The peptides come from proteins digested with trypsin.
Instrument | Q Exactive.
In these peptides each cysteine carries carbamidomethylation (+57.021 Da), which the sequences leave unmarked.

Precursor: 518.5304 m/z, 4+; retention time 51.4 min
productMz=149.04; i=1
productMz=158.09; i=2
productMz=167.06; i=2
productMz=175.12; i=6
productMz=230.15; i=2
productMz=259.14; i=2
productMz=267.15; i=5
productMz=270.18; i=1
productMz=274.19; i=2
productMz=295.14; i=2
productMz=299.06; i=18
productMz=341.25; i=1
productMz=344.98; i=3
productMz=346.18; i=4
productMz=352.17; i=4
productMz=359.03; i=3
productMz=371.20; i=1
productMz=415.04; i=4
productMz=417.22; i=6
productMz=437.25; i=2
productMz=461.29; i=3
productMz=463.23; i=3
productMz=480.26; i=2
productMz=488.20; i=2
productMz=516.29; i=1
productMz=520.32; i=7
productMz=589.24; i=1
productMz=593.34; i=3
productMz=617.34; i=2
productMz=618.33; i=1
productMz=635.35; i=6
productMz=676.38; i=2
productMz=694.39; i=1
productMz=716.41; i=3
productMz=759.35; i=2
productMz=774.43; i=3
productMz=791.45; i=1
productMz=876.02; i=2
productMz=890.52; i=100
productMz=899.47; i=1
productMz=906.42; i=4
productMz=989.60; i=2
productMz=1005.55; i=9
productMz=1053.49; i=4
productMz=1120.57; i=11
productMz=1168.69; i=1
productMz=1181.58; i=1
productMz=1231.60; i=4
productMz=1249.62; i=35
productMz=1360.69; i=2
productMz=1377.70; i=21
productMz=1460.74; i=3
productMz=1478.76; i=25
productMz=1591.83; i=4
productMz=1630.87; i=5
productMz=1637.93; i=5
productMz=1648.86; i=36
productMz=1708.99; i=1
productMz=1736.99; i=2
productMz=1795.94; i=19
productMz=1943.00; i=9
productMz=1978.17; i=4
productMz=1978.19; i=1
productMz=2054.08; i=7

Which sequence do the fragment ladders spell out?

A precursor at m/z 518.5304 with charge 4+ means a neutral mass of 2070.092 Da.

With water plus a proton (19.018) as the starting point, the y ladder from the C-terminus reads:
y1 175.12: +156.10 = R
y2 274.19: +99.07 = V
y4 520.32: +246.13 = a gap consistent with F + V
y5 635.35: +115.03 = D
y6 791.45: +156.10 = R
y7 890.52: +99.07 = V
y8 1005.55: +115.03 = D
y9 1120.57: +115.02 = D
y10 1249.62: +129.05 = E
y11 1377.70: +128.08 = K
y12 1478.76: +101.06 = T
y13 1591.83: +113.07 = L/I
y14 1648.86: +57.03 = G
y15 1795.94: +147.08 = F
y16 1943.00: +147.06 = F
Interval from the last y ion to the full peptide (MH+): 128.10 = K

Start at 1.007 (a proton) and follow the b series from the N-terminus:
b(n) 480.26: +479.25 = a gap, not read here
b(n) 593.34: +113.08 = L/I
b(n) 694.39: +101.05 = T
b(n) 1181.58: +487.19 = a gap, not read here

Combined: KFFGLTKEDDVRD(246.13 Da)VR. These steps give only the mass of each gap. L = Leu or Ile.

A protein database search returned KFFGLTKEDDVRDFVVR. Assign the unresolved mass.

246.13: FV, 246.137 by calculation
Whole peptide: calculated 2070.090 Da, measured 2070.092.

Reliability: confident
Annotated peaks: 890.52 y7; 1648.86 y14; 1249.62 y10; 1478.76 y12; 1377.70 y11; 1795.94 y15; 1120.57 y9; 1943.00 y16; 1005.55 y8; 520.32 y4; 635.35 y5; 175.12 y1; 267.15 internal FF-CO; 1630.87 y14-H2O; 1231.60 y10-H2O; 352.17 internal FFG; 1591.83 y13; 774.43 y6-NH3; 463.23 b4-NH3; 1460.74 y12-H2O; 593.34 b5; 437.25 y7-NH3²⁺; 617.34 y5-H2O; 676.38 b6-H2O; 1360.69 y11-NH3; 295.14 internal FF; 230.15 internal TK; 259.14 b2-NH3; 480.26 b4; 488.20 internal KEDD; 274.19 y2; 158.09 y1-NH3; 899.47 b15²⁺; 791.45 y6; 371.20 internal DVR; 694.39 b6; 1181.58 b10; 618.33 y5-NH3